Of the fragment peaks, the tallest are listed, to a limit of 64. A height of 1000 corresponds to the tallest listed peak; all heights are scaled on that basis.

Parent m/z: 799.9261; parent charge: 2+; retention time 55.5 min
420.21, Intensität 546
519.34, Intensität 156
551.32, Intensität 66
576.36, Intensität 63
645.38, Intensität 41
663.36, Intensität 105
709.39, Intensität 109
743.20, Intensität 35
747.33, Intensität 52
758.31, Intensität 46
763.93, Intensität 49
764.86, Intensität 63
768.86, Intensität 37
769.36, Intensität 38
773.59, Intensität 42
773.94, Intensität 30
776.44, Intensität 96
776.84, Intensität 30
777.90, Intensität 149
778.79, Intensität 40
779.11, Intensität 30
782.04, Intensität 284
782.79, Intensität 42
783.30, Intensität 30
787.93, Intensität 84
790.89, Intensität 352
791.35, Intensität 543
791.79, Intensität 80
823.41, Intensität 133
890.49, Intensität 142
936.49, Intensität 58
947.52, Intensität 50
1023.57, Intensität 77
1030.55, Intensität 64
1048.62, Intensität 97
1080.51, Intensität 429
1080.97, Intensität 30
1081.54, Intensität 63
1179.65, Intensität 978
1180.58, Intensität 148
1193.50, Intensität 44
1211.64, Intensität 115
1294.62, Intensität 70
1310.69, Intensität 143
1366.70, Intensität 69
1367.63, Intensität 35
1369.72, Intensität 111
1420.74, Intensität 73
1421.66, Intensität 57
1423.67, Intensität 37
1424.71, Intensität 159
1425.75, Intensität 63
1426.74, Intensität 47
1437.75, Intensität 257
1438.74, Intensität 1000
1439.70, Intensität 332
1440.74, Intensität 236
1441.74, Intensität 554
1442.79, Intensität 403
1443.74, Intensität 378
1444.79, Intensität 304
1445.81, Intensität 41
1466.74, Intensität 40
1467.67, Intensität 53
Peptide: (+304.21)-DVGSLNGTYVNR (0.99)
Modified residues: a TMTpro tag on the N-terminus; Calculated monoisotopic mass: 1597.8385 Da; Precursor mass error: -0.5 ppm; Explained intensity: 43%; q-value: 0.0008; Cleavage: one end was not made by the enzyme; Stretches of unproven order: none
Marked peaks:
420.21, Intensität 546 "b1"
519.34, Intensität 156 "b2"
551.32, Intensität 66 "y4"
576.36, Intensität 63 "b3"
645.38, Intensität 41 "b4-18"
663.36, Intensität 105 "b4"
709.39, Intensität 109 "y6"
743.20, Intensität 35 "?"
747.33, Intensität 52 "?"
758.31, Intensität 46 "?"
763.93, Intensität 49 "?"
764.86, Intensität 63 "?"
768.86, Intensität 37 "?"
769.36, Intensität 38 "?"
773.59, Intensität 42 "?"
773.94, Intensität 30 "?"
776.44, Intensität 96 "b5"
776.84, Intensität 30 "?"
777.90, Intensität 149 "?"
778.79, Intensität 40 "?"
779.11, Intensität 30 "?"
782.04, Intensität 284 "?"
782.79, Intensität 42 "?"
783.30, Intensität 30 "?"
787.93, Intensität 84 "?"
790.89, Intensität 352 "?"
791.35, Intensität 543 "p-18^2"
791.79, Intensität 80 "?"
823.41, Intensität 133 "y7"
890.49, Intensität 142 "b6"
936.49, Intensität 58 "y8"
947.52, Intensität 50 "b7"
1023.57, Intensität 77 "y9"
1030.55, Intensität 64 "b8-18"
1048.62, Intensität 97 "b8"
1080.51, Intensität 429 "y10"
1080.97, Intensität 30 "?"
1081.54, Intensität 63 "?"
1179.65, Intensität 978 "y11"
1180.58, Intensität 148 "y11 13C"
1193.50, Intensität 44 "?"
1211.64, Intensität 115 "b9"
1294.62, Intensität 70 "?"
1310.69, Intensität 143 "b10"
1366.70, Intensität 69 "?"
1367.63, Intensität 35 "?"
1369.72, Intensität 111 "?"
1420.74, Intensität 73 "?"
1421.66, Intensität 57 "?"
1423.67, Intensität 37 "?"
1424.71, Intensität 159 "b11"
1425.75, Intensität 63 "b11 13C"
1426.74, Intensität 47 "?"
1437.75, Intensität 257 "?"
1438.74, Intensität 1000 "?"
1439.70, Intensität 332 "?"
1440.74, Intensität 236 "?"
1441.74, Intensität 554 "?"
1442.79, Intensität 403 "?"
1443.74, Intensität 378 "?"
1444.79, Intensität 304 "?"
1445.81, Intensität 41 "?"
1466.74, Intensität 40 "?"
1467.67, Intensität 53 "?"

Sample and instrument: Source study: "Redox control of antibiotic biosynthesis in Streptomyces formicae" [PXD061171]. The analysed material came from Streptomyces formicae. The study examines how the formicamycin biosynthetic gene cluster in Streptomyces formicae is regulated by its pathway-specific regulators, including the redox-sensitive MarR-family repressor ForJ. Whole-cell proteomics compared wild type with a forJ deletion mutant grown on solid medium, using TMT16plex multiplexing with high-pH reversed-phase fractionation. Sample details: material: whole-cell biomass; medium: SFM agar; time: 5 days growth. Digested with trypsin. Setup: Orbitrap Eclipse, CID. Low-resolution MS/MS; allow 0.5 m/z on fragment masses.